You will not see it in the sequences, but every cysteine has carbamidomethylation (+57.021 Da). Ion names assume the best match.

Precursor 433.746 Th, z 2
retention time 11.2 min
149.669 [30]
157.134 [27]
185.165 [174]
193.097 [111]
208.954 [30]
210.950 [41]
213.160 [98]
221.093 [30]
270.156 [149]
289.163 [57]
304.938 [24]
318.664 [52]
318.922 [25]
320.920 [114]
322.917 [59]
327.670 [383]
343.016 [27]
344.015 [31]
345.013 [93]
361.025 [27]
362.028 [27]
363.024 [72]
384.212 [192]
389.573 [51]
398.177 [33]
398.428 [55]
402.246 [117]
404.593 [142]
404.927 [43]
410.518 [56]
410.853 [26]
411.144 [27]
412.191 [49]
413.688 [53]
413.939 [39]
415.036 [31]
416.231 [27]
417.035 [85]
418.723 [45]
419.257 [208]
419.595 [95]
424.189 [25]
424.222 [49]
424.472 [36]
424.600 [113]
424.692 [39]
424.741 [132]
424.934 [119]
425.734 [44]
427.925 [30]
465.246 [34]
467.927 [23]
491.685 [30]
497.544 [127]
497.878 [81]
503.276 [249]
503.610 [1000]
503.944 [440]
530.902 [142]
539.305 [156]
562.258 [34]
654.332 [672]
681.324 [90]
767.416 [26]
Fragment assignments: 289.163 y2; 402.246 y3; 539.305 y4; 270.156 y4++; 654.332 y5; 327.670 y5++; 767.416 y6; 384.212 y6++; 213.160 b2; 465.246 b4; 318.664 y5-H2O++; 185.165 a2; 424.741 precursor-H2O++
Top hit: VIDHLNR
Match probability: 0.98
Modified residues: none
Molecular formula: C37H63N13O11
Bond coverage: 5 of 6

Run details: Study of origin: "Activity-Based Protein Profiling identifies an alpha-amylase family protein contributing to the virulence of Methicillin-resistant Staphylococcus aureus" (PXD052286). Sampled organism(s): Staphylococcus aureus. Digested with trypsin. Instrument: LTQ Orbitrap; fragmentation: CID.